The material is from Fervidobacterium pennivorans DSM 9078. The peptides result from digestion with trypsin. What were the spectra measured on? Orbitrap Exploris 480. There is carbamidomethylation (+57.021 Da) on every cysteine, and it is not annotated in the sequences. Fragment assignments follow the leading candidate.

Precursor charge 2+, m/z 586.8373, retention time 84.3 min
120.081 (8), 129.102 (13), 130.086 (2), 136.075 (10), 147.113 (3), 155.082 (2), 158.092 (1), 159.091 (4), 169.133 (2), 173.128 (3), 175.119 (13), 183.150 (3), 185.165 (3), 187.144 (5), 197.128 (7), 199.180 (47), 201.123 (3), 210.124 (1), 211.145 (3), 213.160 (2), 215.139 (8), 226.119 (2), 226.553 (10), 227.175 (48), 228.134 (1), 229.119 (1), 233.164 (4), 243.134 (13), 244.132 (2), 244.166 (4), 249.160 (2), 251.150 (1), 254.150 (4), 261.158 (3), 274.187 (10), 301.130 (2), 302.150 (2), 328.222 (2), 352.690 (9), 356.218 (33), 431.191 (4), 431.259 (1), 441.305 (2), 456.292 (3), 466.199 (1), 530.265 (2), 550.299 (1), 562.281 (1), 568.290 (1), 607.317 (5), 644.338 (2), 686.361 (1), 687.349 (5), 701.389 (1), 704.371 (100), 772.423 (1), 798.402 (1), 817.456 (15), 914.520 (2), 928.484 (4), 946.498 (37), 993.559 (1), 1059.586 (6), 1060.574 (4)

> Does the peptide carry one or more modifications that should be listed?
No, none.

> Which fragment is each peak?
120.08 is imm. F, 155.08 is internal PG, 158.09 is y1-17, 175.12 is y1, 183.15 is internal IP-28, 199.18 is a2, 201.12 is internal EV-28, 211.15 is internal IP, 215.14 is internal LE-28, 227.18 is b2, 229.12 is internal EV, 243.13 is internal LE, 274.19 is y2, 302.15 is internal PGF, 328.22 is a3, 352.69 is y6^2, 356.22 is b3, 431.19 is internal PGFE, 530.27 is internal PGFEV, 550.30 is y4, 607.32 is y5, 686.36 is y6-18, 687.35 is y6-17, 704.37 is y6, 817.46 is y7, 928.48 is y8-18, 946.50 is y8, 1059.59 is y9

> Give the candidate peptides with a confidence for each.
ILEIPGFEVR
Certainty: 99%

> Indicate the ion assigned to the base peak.
At m/z 704.371: y6, corresponding to the last 6 residues (PGFEVR), charge 1+.